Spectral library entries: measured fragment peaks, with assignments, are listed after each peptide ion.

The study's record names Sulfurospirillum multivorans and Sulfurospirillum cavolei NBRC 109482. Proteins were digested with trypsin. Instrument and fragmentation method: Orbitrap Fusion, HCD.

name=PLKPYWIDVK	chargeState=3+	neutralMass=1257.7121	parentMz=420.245
	110.071,11
	120.081,14
	127.087,9
	129.102,100 <y1-H2O>
	130.065,16
	130.086,38 <y1-NH3>
	132.081,10
	136.076,13 <immonium Y>
	143.118,4
	147.113,64 <y1>
	159.092,63 <immonium W>
	169.134,3
	170.060,13
	173.451,5
	175.071,3
	175.119,4
	183.149,25 <a2>
	185.165,44
	187.087,9
	187.108,4
	187.144,23
	199.181,3
	200.144,6
	201.123,4
	204.134,4
	209.103,7
	211.144,10 <b2>
	213.160,7
	215.139,9
	227.154,3
	228.171,8 <y2-H2O>
	229.118,5
	233.129,8
	242.186,4
	243.134,3
	246.181,55 <y2>
	248.160,3
	255.149,14
	258.160,5
	260.197,3
	261.123,13
	272.176,24
	278.150,5
	283.144,3
	286.155,4
	286.184,12
	300.171,5
	301.129,6
	305.136,3
	315.166,4
	323.146,9
	339.239,6 <b3>
	343.201,3 <y3-H2O>
	350.150,3
	356.713,6
	360.228,3
	361.208,12 <y3>
	370.710,4
	372.167,4
	379.223,19
	393.221,5 <b6^2>
	398.171,5
	414.214,3
	415.198,8 <int WID>
	422.277,3
	423.260,6
	435.766,3
	436.230,5
	447.203,14 <int PYW>
	460.748,3 <y7^2>
	473.320,3
	474.292,12 <y4>
	486.210,9
	507.277,3 <b8^2>
	514.272,6
	547.304,5
	560.287,3 <int PYWI>
	560.320,6
	571.300,4
	572.388,3
	575.299,3 <int KPYW>
	577.288,4
	599.294,13
	599.356,3 <b5>
	605.284,7
	624.763,3
	631.357,5
	660.369,8 <y5>
	675.315,14 <int PYWID>
	712.380,4
	745.400,17
	768.348,5
	785.435,7 <b6>
	799.419,3
	803.410,8
	823.437,3 <y6>
	858.484,15
	916.495,4
	920.489,14 <y7>
	929.463,3
How sure: secure

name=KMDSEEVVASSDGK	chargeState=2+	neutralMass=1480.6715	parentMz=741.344
	110.071,10
	111.044,6
	129.055,5
	129.102,100 <y1-H2O>
	130.086,8 <y1-NH3>
	136.076,6
	147.113,21 <y1>
	147.894,5
	147.899,7
	147.900,7
	147.905,14
	147.911,15
	147.917,8
	147.923,4
	167.055,7
	171.065,11
	173.450,5
	173.455,6
	175.119,13
	186.087,6
	186.123,6 <y2-H2O>
	189.075,6
	201.123,6
	204.134,58 <y2>
	215.121,7
	218.149,5
	221.103,6
	225.106,5
	226.119,12
	244.129,8
	247.074,4 <int MD>
	249.098,16
	260.142,8 <b2>
	265.118,6
	267.109,13
	281.050,5
	293.112,6
	299.062,38
	307.143,5
	319.161,8 <y3>
	346.124,5 <int SEE>
	357.158,6 <b3-H2O>
	358.142,5 <b3-NH3>
	359.029,19
	364.125,14
	375.170,17 <b3>
	382.135,7
	388.181,4 <y4-H2O>
	406.193,17 <y4>
	408.141,15
	415.037,9
	435.163,5
	493.226,36 <y5>
	529.297,12
	542.208,5
	546.251,6 <y6-H2O>
	560.220,9
	564.263,47 <y6>
	591.244,8 <b5>
	651.310,7
	663.295,5
	663.330,30 <y7>
	664.292,8
	676.263,6
	676.764,6
	699.781,6
	701.839,4
	708.787,4
	709.364,17
	720.285,9 <b6>
	723.334,7
	723.832,8
	731.779,7
	731.864,4
	732.281,12
	732.337,33 <precursor-H2O^2>
	732.834,33 <precursor-NH3^2>
	732.875,5
	762.400,23 <y8>
	791.358,9 <a7>
	819.356,21 <b7>
	873.429,5 <y9-H2O>
	874.427,6
	881.361,5
	891.442,23 <y9>
	918.425,18 <b8>
	922.377,10
	961.494,9
	989.462,15 <b9>
	1020.483,8 <y10>
	1035.436,6
	1107.517,21 <y11>
	1138.470,4
	1150.463,12
	1214.460,11
	1222.544,45 <y12>
	1278.549,15 <b12>
	1335.573,9 <b13>
	1353.584,41 <y13>
	1387.977,5
How sure: secure

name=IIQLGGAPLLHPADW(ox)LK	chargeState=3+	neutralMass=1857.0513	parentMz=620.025
	110.071,13 <immonium H>
	128.107,11
	129.102,51 <y1-H2O>
	130.086,17 <y1-NH3>
	136.076,26
	147.113,35 <y1>
	157.134,5
	171.113,8
	173.129,88
	175.119,5
	181.097,7
	183.113,6
	183.149,16
	185.092,6
	186.124,5
	187.108,9
	196.145,5
	197.129,21
	199.108,6
	199.181,100 <a2>
	201.123,31
	211.144,15
	214.155,24
	215.103,5
	215.139,6
	225.123,11
	227.176,38 <b2>
	228.134,13 <int LGG>
	235.119,5
	242.150,30
	254.150,6
	260.197,11 <y2>
	270.160,5
	271.177,8
	282.145,6
	294.181,6
	298.155,5
	299.171,8 <int QLG>
	311.172,6
	324.228,8 <int PLL>
	329.146,12
	339.166,19
	355.234,46 <b3>
	396.224,7
	409.220,5
	410.204,8
	427.234,12
	441.727,5 <y7^2>
	444.261,37 <y3-H2O>
	461.288,11 <int PLLH>
	462.272,8 <y3>
	481.314,5
	486.199,7 <int PADW(ox)>
	501.304,21
	509.309,9
	523.939,6
	533.305,7
	538.632,8
	538.967,9
	545.272,26
	603.338,46 <y10^2>
	618.373,5
	631.268,5
	646.368,15
	647.345,5
	648.334,5 <y5>
	667.368,5 <y12^2>
	670.339,7
	695.879,31 <y13^2>
	703.412,8
	704.357,5
	709.401,5
	724.693,19
	727.379,7 <y6-H2O>
	732.441,7 <b8-H2O>
	740.361,9
	744.405,9
	745.389,77 <y6>
	752.421,12 <y14^2>
	759.452,6
	762.375,7
	768.879,6
	775.436,11
	785.406,10
	807.444,5 <y15-H2O^2>
	807.941,11 <y15-NH3^2>
	813.521,22
	817.406,19
	856.469,8
	864.438,10 <y7-H2O>
	875.458,6
	875.497,7
	882.449,28 <y7>
	902.480,5
	929.485,10
	985.512,11
	995.534,10 <y8>
	1098.596,5
	1205.669,22 <y10>
	1390.749,5 <y13>
How sure: probable

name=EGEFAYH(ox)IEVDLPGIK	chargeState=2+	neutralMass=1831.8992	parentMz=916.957
	110.071,7 <immonium H>
	115.087,4
	120.081,41 <immonium F>
	129.102,19 <y1-H2O>
	130.086,8 <y1-NH3>
	136.076,25 <immonium Y>
	143.082,4
	143.118,4 <int GI-CO>
	147.113,18 <y1>
	155.082,7 <int PG>
	159.092,8
	169.061,5 <b2-H2O>
	171.113,4 <int GI>
	173.128,5
	173.452,17
	175.119,9
	181.097,4
	187.071,8 <b2>
	191.118,8 <int FA-CO>
	199.181,6
	201.123,13
	207.113,9 <int AY-CO>
	213.160,5
	215.139,4 <int IE-CO>
	217.133,4
	219.113,10 <int FA>
	227.175,4
	235.108,7 <int AY>
	240.134,4
	242.150,5
	243.134,4 <int IE>
	245.077,7
	245.128,9
	246.091,5
	258.108,10
	260.197,6 <y2>
	268.165,9 <int LPG>
	270.109,6
	277.118,9 <int EF>
	293.113,4
	298.103,17 <b3-H2O>
	316.114,26 <b3>
	317.218,7 <y3>
	334.139,5 <int GEF>
	342.129,5
	348.155,5 <int EFA>
	358.212,5
	359.174,4
	387.151,5
	388.162,17 <int AYH(ox)>
	399.167,11
	408.140,4
	414.271,100 <y4>
	417.177,11
	427.161,5
	435.188,5 <a4>
	445.172,31 <b4-H2O>
	463.183,4 <b4>
	488.215,4
	501.246,7 <int AYH(ox)I>
	501.279,8
	509.345,4
	516.209,27 <b5-H2O>
	527.356,35 <y5>
	529.297,5
	534.220,6 <b5>
	535.231,12 <int FAYH(ox)>
	593.258,4
	610.282,4
	630.289,6
	642.383,27 <y6>
	679.272,5 <b6-H2O>
	685.870,14 <y12^2>
	738.391,4
	741.452,20 <y7>
	759.404,12 <y13^2>
	773.349,4
	786.392,8
	802.389,6
	832.329,4 <b7-H2O>
	844.383,5
	870.494,24 <y8>
	886.432,4
	944.980,6
	945.411,5 <b8-H2O>
	957.469,5
	983.579,20 <y9>
	991.450,4
	1045.038,9
	1074.452,4 <b9-H2O>
	1101.576,5
	1116.572,13
	1119.606,21 <y10-NH3>
	1130.527,4
	1136.632,23 <y10>
	1216.621,4
	1299.696,30 <y11>
	1370.733,22 <y12>
	1405.643,5
	1517.800,4 <y13>
How sure: probable